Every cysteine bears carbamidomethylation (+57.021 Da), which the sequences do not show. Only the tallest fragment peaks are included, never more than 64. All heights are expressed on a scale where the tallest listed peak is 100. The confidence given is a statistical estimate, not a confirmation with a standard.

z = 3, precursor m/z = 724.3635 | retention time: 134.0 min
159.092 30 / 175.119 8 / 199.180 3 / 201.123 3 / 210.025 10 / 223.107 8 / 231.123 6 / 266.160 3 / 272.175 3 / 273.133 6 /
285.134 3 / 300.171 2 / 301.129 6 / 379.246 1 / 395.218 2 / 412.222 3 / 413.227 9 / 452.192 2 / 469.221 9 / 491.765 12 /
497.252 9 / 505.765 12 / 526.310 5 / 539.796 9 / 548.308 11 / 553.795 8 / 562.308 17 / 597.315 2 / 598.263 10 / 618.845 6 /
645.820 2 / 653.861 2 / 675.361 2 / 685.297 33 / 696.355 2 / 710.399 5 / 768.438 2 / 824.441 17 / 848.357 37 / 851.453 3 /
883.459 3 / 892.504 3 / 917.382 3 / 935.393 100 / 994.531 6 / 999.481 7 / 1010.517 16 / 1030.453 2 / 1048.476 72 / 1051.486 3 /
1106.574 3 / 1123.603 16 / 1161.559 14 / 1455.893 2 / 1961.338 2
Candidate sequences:
1. KHFPSINWLISYSEYMR (0.99)
Monoisotopic mass: 2170.0670 Da | Precursor error: +0.8 ppm | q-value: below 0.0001 | Protein match: V-type proton ATPase catalytic subunit A (vha-13, Q9XW92) | Taxon: Caenorhabditis elegans | Order taken from the database: K1-H2, P4-S5, Y15-M16
Assignments:
y1	175.119
y3	469.221
y4	598.263
y5	685.297
y6	848.357
y7	935.393
y8	1048.476
y9	1161.559
b2	266.160
b3	413.227
b5	597.315
b6	710.399
b7	824.441
b8	1010.517
b8²⁺	505.765
b9	1123.603
b9²⁺	562.308
b10²⁺	618.845
y3-NH3	452.192
y7-H2O	917.382
y8-H2O	1030.453
b3-H2O	395.218
b8-NH3²⁺	497.252
b9-NH3	1106.574
b9-NH3²⁺	553.795
SI internal	201.123
WL-CO internal	272.175
NW-CO internal	273.133
HF internal	285.134
WL internal	300.171
NW internal	301.129
PSIN internal	412.222
immonium W	159.092

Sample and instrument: Sample: Caenorhabditis elegans. Recorded for this sample: material: whole worms; extract: tryptic digest of worm lysate. Protease used: trypsin. Run on Q Exactive.